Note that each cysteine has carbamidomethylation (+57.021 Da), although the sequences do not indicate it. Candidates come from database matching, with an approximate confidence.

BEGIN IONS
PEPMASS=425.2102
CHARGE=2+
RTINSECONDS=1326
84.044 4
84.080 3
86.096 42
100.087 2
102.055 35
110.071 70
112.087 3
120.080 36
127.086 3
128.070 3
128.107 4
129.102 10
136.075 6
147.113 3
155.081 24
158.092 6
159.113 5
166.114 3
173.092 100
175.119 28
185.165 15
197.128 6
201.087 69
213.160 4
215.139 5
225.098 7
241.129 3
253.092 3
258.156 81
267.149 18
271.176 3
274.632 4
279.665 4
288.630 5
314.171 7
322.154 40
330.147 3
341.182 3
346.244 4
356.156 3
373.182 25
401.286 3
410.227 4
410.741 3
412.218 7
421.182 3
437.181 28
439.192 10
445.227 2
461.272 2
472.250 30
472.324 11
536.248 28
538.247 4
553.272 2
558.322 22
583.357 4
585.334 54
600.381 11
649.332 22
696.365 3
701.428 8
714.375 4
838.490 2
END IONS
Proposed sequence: AELVDM(+15.99)R
ID confidence: 99%
Close rivals: n/a
Calculated monoisotopic mass: 848.4062 Da; Error: -0.4 ppm; Intensity explained: 63%; Bonds covered: 5 of 6
Labelled peaks:
mz,ion
84.044,Imm-E-H2O
86.096,Imm-L/I
102.055,Imm-E
112.087,Imm-R-NH3
158.092,y1-NH3
173.092,a2
175.119,y1
201.087,b2
258.156,y2-CH4SO
314.171,b3
322.154,y2
373.182,y3-CH4SO
437.181,y3
472.250,y4-CH4SO
536.248,y4
585.334,y5-CH4SO
649.332,y5
714.375,y6-CH4SO

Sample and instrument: In terms of species, the sample is from Prevotella intermedia ATCC 25611 = DSM 20706. The sample: strain: ATCC 25611; medium: brain-heart infusion and tryptic soy broth with hemin, vitamin K and cysteine; time: 24 h growth. enzyme=trypsin. MS/MS acquired on Orbitrap Fusion Lumos.